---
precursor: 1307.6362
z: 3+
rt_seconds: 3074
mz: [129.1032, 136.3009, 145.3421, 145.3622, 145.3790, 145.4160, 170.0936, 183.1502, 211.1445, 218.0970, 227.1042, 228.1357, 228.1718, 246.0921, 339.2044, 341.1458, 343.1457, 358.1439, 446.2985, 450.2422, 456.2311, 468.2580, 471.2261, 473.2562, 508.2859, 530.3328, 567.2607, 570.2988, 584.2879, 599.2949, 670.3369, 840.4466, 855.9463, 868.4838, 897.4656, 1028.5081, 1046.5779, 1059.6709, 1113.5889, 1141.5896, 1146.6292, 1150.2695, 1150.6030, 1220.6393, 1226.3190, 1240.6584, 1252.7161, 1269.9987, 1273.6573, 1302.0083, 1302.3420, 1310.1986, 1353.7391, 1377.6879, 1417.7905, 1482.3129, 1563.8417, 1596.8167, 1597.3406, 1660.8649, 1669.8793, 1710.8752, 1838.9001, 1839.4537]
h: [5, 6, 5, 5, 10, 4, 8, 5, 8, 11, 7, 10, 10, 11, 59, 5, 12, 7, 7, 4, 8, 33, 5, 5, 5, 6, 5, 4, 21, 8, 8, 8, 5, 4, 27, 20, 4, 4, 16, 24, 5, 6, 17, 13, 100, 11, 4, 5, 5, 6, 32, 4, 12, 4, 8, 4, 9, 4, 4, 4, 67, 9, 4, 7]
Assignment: LNLGSLGYNYSNLDDNTEINPEMLVLMGGLAMPHSK
Confidence: fairly confident
Molecular formula: C170H270N44O56S3
Precursor error: +1.9 ppm
Protein: DUF2124 domain-containing protein (MMP0677, Q6LZF2)
Position in protein: 69-104
Species: Methanococcus maripaludis
Observed mass: 3919.887 Da
Order taken from the database: L1-N2, L3-N20, P21-M23, G29-L30, P33-K36
Ions assigned: 468.2580 -> y4; 599.2949 -> y5; 670.3369 -> y6; 840.4466 -> y8; 897.4656 -> y9; 1028.5081 -> y10; 1141.5896 -> y11; 1240.6584 -> y12; 1353.7391 -> y13; 1710.8752 -> y16; 855.9463 -> y16 2+; 228.1357 -> b2; 129.1032 -> y1-H2O; 450.2422 -> y4-H2O; 1596.8167 -> y15-NH3; 1838.9001 -> y34-NH3 2+; 341.1458 -> int NPE; 358.1439 -> int PEM; 471.2261 -> int PEML; 570.2988 -> int PEMLV
Probable co-eluting peptide: NMPLQPDYEKSDVISILNELVGEYDRSKIESLVK [z=3] - 246.0921 -> b2; 343.1457 -> b3; 446.2985 -> y4; 456.2311 -> b4; 584.2879 -> b5

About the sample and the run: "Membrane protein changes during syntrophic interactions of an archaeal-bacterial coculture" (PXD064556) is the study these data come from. The study covers Nitratidesulfovibrio vulgaris str. Hildenborough and Methanococcus maripaludis S2. Recorded for this sample: material: whole cells; medium: CCMA medium, anaerobic, 37 °C; time: stationary phase. Protease used: trypsin. How were the spectra acquired? On Orbitrap Exploris 480, using HCD.